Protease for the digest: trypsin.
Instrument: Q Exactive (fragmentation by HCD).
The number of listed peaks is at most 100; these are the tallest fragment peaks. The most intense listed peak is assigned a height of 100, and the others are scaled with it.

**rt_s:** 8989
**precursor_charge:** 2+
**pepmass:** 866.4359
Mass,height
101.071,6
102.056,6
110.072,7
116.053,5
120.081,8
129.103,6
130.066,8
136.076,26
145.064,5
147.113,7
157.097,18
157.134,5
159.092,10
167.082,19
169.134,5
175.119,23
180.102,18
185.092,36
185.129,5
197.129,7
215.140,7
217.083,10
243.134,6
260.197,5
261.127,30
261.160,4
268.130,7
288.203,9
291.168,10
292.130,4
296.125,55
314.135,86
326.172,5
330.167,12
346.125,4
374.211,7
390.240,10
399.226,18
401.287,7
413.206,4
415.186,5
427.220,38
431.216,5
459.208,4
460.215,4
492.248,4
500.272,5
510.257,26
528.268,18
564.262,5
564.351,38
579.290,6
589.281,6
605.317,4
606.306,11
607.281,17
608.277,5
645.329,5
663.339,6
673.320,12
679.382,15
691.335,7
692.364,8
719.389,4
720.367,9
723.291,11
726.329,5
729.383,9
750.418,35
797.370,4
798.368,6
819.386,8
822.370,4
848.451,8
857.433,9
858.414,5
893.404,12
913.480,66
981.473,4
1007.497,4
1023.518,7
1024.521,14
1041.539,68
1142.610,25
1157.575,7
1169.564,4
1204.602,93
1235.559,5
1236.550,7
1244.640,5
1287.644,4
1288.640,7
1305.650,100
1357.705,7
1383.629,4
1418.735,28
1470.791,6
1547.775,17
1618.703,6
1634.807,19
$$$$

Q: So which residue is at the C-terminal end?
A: The residue is arginine (R).

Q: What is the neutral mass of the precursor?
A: Multiplying (m/z − 1.00728) by 2 gives a neutral mass of 1730.857 Da.

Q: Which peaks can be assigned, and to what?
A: 101.071 is immonium Q, 102.056 is immonium E, 136.076 is immonium Y, 157.097 is a2, 167.082 is b2-H2O, 175.119 is y1, 185.092 is b2, 197.129 is internal LT-H2O, 215.140 is internal LT, 217.083 is internal SE, 243.134 is internal EL, 288.203 is y2, 292.130 is internal YQ, 296.125 is b3-H2O, 314.135 is b3, 330.167 is internal SEL, 390.240 is internal YLI, 399.226 is a4, 401.287 is y3, 427.220 is b4, 431.216 is internal SELT, 500.272 is a5, 510.257 is b5-H2O, 528.268 is b5, 564.351 is y4, 663.339 is a6, 673.320 is b6-H2O, 679.382 is y5, 691.335 is b6, 750.418 is y6, 819.386 is b7, 857.433 is precursor-H2O++, 913.480 is y7, 1023.518 is y8-H2O, 1024.521 is y8-NH3, 1041.539 is y8, 1204.602 is y9, 1287.644 is y10-H2O, 1305.650 is y10, 1418.735 is y11, 1547.775 is y12, 1634.807 is y13

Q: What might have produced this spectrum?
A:
#1 PSELTYQYADYLIR (very strong, 99%)

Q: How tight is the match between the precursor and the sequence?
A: The calculated m/z is 866.4331, so the error is +3.3 ppm.

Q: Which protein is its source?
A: Haloacid dehalogenase-like hydrolase domain-containing 5 (CECR5L, A0A8V1AID4, Gallus gallus), residues 281 to 294.